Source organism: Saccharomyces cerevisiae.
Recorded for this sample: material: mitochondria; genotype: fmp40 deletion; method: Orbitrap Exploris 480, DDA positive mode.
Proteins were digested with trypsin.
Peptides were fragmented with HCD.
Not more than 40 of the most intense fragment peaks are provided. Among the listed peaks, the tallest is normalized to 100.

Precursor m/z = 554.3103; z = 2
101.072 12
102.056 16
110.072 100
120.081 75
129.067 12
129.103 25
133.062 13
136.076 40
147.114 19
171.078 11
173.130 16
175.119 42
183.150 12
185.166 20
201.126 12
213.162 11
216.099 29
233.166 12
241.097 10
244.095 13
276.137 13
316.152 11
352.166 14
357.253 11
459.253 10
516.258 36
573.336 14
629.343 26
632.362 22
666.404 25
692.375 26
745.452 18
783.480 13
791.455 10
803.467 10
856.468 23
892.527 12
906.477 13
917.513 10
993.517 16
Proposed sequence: TNFLSTSPLK [0.99]
Modified residues: none | Formula: C50H82N12O16 | Calculated mass: 1106.5972 Da | Precursor error: +8.0 ppm | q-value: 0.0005 | From protein: Succinate dehydrogenase [ubiquinone] cytochrome b subunit, mitochondrial (SDH3, P33421) | Residues whose order the peaks leave open: T1-N2, S5-S7, P8-L9
Peaks accounted for: Imm-F = 120.081, y1-H2O = 129.103, y1 = 147.114, b2 = 216.099, y3 = 357.253, y6 = 632.362, y7 = 745.452, y8 = 892.527